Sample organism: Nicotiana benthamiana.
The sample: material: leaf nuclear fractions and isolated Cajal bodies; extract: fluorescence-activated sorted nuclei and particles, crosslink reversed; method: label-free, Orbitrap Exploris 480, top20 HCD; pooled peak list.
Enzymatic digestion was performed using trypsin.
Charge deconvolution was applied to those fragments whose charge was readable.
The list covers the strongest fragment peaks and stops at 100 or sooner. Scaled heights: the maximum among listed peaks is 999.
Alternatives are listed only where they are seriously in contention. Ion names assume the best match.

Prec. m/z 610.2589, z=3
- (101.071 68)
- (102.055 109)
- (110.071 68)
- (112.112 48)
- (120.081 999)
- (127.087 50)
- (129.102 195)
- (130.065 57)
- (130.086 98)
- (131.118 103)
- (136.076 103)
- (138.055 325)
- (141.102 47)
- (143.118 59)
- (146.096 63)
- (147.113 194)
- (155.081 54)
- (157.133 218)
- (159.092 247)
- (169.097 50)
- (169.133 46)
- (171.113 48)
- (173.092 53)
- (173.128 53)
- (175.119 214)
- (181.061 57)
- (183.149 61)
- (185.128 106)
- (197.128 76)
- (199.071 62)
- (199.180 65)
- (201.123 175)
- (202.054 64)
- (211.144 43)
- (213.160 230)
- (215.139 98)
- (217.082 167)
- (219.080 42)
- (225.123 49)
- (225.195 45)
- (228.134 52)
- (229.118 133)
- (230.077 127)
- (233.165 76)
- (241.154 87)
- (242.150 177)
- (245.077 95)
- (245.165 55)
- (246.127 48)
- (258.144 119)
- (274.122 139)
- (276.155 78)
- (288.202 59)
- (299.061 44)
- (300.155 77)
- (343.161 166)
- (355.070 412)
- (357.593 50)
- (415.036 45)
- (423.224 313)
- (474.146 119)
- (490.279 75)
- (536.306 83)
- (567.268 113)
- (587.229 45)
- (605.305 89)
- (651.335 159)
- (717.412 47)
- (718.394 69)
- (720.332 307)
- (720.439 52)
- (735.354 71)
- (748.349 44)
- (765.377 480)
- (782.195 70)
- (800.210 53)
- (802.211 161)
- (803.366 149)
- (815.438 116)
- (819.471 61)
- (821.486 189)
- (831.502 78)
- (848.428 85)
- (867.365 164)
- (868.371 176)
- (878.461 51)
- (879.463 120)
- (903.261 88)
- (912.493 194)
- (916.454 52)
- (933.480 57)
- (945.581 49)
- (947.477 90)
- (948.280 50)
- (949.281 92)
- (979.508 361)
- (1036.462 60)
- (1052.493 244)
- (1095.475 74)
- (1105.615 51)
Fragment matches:
immonium F 120.08
y5 720.33
immonium W 159.09
y1 175.12
y6 M+1 868.37
a2 217.08
internal NDL 343.16
y6 867.37
y6-CH4SO 803.37
b4 474.15
immonium E 102.06
b2 245.08
y4 605.31
y3 490.28
y8 1095.48
y2 288.20
y7-CH4SO 916.45
b5 587.23
Assignment: DENDLFDIM[+15.9949]DDW[+15.9949]LR 75%
Measured neutral mass: 1827.755 Da